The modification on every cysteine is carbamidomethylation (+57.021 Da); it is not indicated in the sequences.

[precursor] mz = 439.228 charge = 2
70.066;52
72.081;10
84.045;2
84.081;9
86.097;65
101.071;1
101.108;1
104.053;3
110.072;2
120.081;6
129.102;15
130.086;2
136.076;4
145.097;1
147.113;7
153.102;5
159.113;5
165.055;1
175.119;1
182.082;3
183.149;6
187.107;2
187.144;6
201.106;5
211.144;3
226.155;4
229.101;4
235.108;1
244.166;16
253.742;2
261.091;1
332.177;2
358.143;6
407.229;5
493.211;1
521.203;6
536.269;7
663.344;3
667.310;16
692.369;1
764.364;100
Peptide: LPMEYPK
Probability correct: 99%
Modifications: none
Chemical formula: C41H64N8O11S
Bonds covered: 6 of 6
Precursor neutral mass: 876.441 Da
Stretches of unproven order: none
Ions assigned:
  70.066 Imm-P
  84.045 Imm-E-H2O
  84.081 Imm-K-NH3
  86.097 Imm-L/I
  101.108 Imm-K
  104.053 Imm-M
  129.102 y1-H2O
  130.086 y1-NH3
  136.076 Imm-Y
  147.113 y1
  183.149 a2
  201.106 internal-PM-CO
  211.144 b2
  226.155 y2-H2O
  229.101 internal-PM
  244.166 y2
  261.091 internal-ME
  358.143 internal-PME
  407.229 y3
  521.203 internal-PMEY
  536.269 y4
  667.310 y5
  764.364 y6

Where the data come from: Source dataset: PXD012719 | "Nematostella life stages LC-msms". Taxon: Nematostella vectensis. Proteins were subjected to digestion with trypsin. Instrument: Q Exactive. The peak lists were processed by MaxQuant, which moves fragments of known charge to their 1+ m/z.